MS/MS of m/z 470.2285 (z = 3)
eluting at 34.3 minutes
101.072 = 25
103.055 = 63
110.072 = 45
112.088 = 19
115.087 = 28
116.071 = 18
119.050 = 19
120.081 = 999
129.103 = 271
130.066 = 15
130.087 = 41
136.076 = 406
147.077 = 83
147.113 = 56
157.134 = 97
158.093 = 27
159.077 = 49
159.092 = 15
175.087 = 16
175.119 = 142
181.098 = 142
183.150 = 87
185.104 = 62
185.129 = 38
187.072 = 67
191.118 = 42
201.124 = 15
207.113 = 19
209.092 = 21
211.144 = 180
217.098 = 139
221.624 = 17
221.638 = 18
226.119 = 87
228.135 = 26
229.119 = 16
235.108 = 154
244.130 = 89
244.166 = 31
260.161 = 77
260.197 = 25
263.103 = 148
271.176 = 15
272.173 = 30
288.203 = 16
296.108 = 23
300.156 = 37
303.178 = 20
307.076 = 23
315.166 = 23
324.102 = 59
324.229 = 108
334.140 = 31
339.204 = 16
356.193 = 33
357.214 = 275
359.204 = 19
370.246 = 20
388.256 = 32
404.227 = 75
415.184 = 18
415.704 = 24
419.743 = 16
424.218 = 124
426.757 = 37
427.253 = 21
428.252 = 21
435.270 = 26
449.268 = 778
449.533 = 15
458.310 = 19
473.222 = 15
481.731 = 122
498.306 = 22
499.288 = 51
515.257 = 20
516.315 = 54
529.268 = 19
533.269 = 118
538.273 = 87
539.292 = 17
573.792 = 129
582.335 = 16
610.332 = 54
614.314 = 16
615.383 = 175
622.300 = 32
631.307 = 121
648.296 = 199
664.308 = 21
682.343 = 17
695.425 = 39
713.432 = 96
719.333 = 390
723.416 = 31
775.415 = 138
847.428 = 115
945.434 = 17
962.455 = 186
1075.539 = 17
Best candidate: FDALDKADETQR
Est. probability: 0.99
Modified residues: none; Molecular formula: C59H93N17O23; Mass error: +0.5 ppm; From protein: Alpha-mannosidase 2 (MAN2A1, Q16706); Species: Homo sapiens; Measured neutral mass: 1407.664 Da; Residues whose order the peaks leave open: none
Annotation: y(1) 175.119, y(2) 303.178, y(3) 404.227, y(4) 533.269, y(5) 648.296, y(6) 719.333, y(7) 847.428, y(7) 2+ 424.218, y(8) 962.455, y(8) 2+ 481.731, y(9) 1075.539, y(9) 2+ 538.273, y(10) 2+ 573.792, y(11) 2+ 631.307, b(2) 263.103, b(3) 334.140, y(1)-NH3 158.093, y(4)-H2O 515.257, y(7)-NH3 2+ 415.704, y(8)-NH3 945.434, y(8)-NH3 2+ 473.222, y(9)-H2O 2+ 529.268, y(11)-H2O 2+ 622.300, a(2) 235.108, internal AL-CO 157.134, internal DA-CO 159.077, internal AL 185.129, internal DA 187.072, internal LD-CO 201.124, internal LD 229.119, internal DK 244.130, internal DAL 300.156, internal DKA 315.166, internal LDK 357.214, internal DALD 415.184, internal ALDK 428.252, Q immonium 101.072, R-NH3 immonium 112.088, F immonium 120.081

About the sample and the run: Species: Homo sapiens. The sample: material: bladder tissue; method: LC-MS/MS, Q Exactive HF. Tandem mass spectra were obtained by HCD.